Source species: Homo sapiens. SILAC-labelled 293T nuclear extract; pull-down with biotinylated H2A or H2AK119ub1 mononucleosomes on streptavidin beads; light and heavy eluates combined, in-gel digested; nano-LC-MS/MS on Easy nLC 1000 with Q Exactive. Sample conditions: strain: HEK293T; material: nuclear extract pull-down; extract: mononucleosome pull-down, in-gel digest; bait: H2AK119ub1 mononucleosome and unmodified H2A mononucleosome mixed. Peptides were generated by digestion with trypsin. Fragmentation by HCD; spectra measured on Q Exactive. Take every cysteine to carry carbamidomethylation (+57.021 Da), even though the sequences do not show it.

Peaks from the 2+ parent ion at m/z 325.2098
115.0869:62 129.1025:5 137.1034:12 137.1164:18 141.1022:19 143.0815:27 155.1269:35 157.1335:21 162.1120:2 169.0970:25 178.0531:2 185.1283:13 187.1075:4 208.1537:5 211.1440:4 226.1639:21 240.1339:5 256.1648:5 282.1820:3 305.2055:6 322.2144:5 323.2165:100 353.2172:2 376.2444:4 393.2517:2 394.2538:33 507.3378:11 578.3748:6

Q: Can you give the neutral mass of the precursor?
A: Using (m/z − 1.00728) × 2, the mass is 648.405 Da.

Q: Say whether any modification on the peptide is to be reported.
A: Yes, report a heavy SILAC label on K7.

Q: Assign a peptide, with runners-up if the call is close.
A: AALAPAK[+8.0142] (firm)

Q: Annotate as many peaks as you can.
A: 155.1269: y1 | 226.1639: y2 | 323.2165: y3 | 394.2538: y4 | 507.3378: y5 | 578.3748: y6 | 143.0815: b2 | 256.1648: b3 | 137.1164: y1-H2O | 208.1537: y2-H2O | 305.2055: y3-H2O | 376.2444: y4-H2O | 115.0869: a2 | 141.1022: int AP-CO | 157.1335: int AL-CO | 169.0970: int AP | 185.1283: int AL | 240.1339: int APA | 282.1820: int LAP | 353.2172: int ALAP

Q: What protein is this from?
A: Treacle protein (TCOF1, Q13428), residues 898 to 904.

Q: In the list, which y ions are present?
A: y1, y2, y3, y4, y5 and y6.

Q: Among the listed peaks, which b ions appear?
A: b2 and b3.